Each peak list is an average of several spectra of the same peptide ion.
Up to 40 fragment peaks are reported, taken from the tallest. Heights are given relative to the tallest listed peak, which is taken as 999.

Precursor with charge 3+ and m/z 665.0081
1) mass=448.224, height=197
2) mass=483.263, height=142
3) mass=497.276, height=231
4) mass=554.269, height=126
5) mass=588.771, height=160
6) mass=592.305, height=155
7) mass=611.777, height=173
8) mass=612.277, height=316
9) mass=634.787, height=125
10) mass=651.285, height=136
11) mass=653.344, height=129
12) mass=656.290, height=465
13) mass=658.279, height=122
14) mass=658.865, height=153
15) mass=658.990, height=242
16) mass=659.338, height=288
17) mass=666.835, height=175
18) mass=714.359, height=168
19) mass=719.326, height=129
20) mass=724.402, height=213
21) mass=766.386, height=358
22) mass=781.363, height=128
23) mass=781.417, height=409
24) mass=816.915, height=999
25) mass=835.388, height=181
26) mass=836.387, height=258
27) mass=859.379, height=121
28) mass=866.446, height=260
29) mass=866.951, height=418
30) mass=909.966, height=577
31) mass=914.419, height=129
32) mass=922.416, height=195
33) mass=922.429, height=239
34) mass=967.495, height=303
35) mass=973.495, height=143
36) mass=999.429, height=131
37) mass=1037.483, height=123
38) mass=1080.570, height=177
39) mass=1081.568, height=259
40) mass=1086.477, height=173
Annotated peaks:
- y4, 483.26
- y7, 724.40
- y8, 781.42
- y10, 967.50
- y11, 1080.57
- y13^2+, 658.87
- y15^2+, 766.39
- y16^2+, 816.92
- y17^2+, 866.45
- y18^2+, 909.97
- y14-17^2+, 714.36
- b9-18^2+, 448.22
- prec-18^3+, 658.99
- prec-17^3+, 659.34
- y17^2+ iso1, 866.95
Suggested sequence: SSSVTSQHVIDAGGALHAQK (secure)
Mods: none
Chemical formula: C83H137N27O30
Calculated monoisotopic mass: 1992.0025 Da
Intensity explained: 52%
Bond coverage: 10 of 19

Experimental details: The biological material was derived from Zea mays. Fragment ions were generated by CID.